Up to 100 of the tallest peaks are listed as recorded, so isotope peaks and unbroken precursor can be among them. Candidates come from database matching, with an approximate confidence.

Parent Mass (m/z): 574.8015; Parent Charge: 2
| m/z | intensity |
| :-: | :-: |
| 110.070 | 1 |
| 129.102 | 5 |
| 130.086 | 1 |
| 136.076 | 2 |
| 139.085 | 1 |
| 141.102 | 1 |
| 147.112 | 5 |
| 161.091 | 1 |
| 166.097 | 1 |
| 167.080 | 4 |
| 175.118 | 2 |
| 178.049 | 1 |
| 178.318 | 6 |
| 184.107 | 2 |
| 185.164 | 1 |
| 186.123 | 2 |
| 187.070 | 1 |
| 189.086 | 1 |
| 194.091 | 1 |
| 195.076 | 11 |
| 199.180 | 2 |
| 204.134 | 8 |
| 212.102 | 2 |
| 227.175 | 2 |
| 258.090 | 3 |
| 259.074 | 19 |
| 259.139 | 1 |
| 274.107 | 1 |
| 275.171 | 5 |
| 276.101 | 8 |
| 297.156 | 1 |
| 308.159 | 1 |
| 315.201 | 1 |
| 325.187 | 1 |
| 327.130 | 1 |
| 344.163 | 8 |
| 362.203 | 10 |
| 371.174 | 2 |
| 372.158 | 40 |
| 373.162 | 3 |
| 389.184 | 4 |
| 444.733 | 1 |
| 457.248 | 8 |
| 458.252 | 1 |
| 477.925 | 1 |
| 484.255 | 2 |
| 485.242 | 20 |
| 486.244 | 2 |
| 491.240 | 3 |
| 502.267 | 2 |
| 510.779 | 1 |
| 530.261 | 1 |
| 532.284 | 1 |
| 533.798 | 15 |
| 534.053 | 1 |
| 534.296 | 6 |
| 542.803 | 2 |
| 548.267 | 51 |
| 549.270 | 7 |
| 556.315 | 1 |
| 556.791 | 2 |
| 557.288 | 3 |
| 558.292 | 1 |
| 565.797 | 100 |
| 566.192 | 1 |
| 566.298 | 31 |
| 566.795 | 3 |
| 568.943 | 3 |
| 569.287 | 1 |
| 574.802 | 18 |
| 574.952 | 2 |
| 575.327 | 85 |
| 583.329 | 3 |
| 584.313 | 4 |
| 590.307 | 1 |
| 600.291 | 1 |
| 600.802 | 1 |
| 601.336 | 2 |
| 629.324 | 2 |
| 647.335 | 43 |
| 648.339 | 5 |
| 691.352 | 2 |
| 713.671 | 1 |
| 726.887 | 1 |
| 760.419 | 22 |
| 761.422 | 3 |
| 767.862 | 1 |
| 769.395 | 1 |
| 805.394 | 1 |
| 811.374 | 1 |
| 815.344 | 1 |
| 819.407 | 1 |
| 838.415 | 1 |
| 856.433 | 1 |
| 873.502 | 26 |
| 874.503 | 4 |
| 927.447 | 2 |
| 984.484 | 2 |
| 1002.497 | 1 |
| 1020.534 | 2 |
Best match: QM(ox)LLVGESAGK
Confidence: confident, 99%
Mods: oxidation on M2 | Precursor error: -2.0 ppm | Explained intensity: 71% | Bond coverage: 10 of 10 | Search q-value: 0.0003 | Neutral mass: 1147.588 Da | Residues the ladder does not order: none
Annotation: [(129.102, "y1-H2O+"), (130.086, "y1-NH3+"), (147.112, "y1+"), (186.123, "y2-H2O+"), (187.070, "int(GE)"), (199.180, "int(LL-CO)"), (204.134, "y2+"), (212.102, "b2-CH4SO+"), (227.175, "int(LL)"), (258.090, "b2-H2O+"), (259.074, "b2-NH3+"), (275.171, "y3+"), (276.101, "b2+"), (325.187, "b3-CH4SO+"), (362.203, "y4+"), (371.174, "b3-H2O+"), (372.158, "b3-NH3+"), (373.162, "b3-NH3+ M+1"), (389.184, "b3+"), (484.255, "b4-H2O+"), (485.242, "b4-NH3+"), (486.244, "b4-NH3+ M+1"), (491.240, "y5+"), (502.267, "b4+"), (530.261, "y6-H2O+"), (542.803, "p-CH4SO++"), (548.267, "y6+"), (549.270, "y6+ M+1"), (565.797, "p-H2O++"), (566.298, "p-H2O++ M+1"), (566.795, "p-H2O++ M+2"), (574.802, "p++"), (583.329, "b5-H2O+"), (584.313, "b5-NH3+"), (601.336, "b5+"), (629.324, "y7-H2O+"), (647.335, "y7+"), (648.339, "y7+ M+1"), (760.419, "y8+"), (761.422, "y8+ M+1"), (769.395, "b7-H2O+"), (873.502, "y9+"), (874.503, "y9+ M+1"), (984.484, "b10-H2O+"), (1002.497, "b10+"), (1020.534, "y10+")]

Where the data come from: The study's record names Yarrowia lipolytica and Rhodotorula toruloides. Recorded for this sample: strain: IFO0880; material: cells; method: label-free data-dependent acquisition, Orbitrap Fusion Lumos. The proteins had been digested by trypsin. Dissociation method: HCD.